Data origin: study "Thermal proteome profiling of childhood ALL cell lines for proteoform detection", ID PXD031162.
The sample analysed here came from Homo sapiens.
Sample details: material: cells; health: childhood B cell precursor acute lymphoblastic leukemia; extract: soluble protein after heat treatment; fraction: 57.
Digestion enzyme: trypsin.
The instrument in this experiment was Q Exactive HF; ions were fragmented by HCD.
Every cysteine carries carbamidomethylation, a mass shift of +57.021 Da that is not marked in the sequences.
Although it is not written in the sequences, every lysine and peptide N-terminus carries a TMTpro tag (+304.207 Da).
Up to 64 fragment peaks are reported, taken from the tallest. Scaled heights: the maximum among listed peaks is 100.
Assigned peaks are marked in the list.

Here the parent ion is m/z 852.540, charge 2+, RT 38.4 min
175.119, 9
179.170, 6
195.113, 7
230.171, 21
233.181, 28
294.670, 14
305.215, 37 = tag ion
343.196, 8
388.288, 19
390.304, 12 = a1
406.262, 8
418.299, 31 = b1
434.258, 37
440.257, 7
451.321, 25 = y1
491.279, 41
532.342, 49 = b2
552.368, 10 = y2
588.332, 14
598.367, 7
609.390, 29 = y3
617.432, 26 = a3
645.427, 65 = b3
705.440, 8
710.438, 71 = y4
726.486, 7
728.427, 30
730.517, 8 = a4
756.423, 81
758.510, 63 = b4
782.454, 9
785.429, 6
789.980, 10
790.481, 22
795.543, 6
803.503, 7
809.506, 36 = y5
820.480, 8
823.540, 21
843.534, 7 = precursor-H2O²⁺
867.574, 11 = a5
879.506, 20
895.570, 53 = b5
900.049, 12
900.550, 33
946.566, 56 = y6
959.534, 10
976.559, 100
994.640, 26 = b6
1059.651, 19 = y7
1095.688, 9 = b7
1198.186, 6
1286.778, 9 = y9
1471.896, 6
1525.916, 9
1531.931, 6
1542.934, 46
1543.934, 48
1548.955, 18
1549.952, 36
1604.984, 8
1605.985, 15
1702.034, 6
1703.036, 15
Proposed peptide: LNIIHVTGTK
Posterior probability: 99%
Mods: only the fixed ones
Theoretical neutral mass: 1703.0591 Da
Explained intensity: 44%
Source protein: Folylpolyglutamate synthase, mitochondrial (FPGS, Q05932)
Protein positions: 96-105
Order not shown by the fragments: none